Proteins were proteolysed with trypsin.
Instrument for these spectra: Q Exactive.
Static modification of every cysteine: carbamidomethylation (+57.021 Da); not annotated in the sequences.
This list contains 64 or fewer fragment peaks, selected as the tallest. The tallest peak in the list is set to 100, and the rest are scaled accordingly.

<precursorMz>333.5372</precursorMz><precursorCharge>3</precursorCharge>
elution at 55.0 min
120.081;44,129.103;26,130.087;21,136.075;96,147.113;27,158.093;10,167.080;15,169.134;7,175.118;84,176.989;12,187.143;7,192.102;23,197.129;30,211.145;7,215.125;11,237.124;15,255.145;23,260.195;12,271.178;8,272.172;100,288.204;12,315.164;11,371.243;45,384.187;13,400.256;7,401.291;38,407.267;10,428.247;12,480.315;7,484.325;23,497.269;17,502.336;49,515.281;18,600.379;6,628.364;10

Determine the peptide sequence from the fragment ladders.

For precursor m/z 333.5372 and charge 3+: neutral mass 997.590 Da.

y series | from C-terminus | start H2O + H+ (19.018):
y1 175.118: +156.100 = R
y2 272.172: +97.054 = P
y3 371.243: +99.071 = V
y4 484.325: +113.082 = L/I
MH+ - last y ion: 514.27 = unidentified residues

Starting from a proton (1.007), the b series reads from the N-terminus:
b 315.164: +314.157 = a gap (could be K + W, or Q + W, in either order)
b 428.247: +113.083 = L/I
b 515.281: +87.034 = S
b 628.364: +113.083 = L/I
Remaining mass between the last b ion and MH+ - H2O: 352.22 = unidentified residues

What the steps support is [314.157 Da]LSLVPR; they leave the rest open. L stands for leucine or isoleucine, which have the same mass.

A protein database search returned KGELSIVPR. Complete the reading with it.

- KGE: calculated 314.159, observed 314.157
The peptide's calculated mass is 997.592 Da.

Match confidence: very high, 99%
Annotated peaks: y1 = 175.12 | y2 = 272.17 | y3 = 371.24 | y4 = 484.33 | b3 = 315.16 | b4 = 428.25 | b5 = 515.28 | b6 = 628.36 | y1-NH3 = 158.09 | y2-NH3 = 255.15 | b5-H2O = 497.27 | a4 = 400.26 | int(VP-CO) = 169.13 | int(VP) = 197.13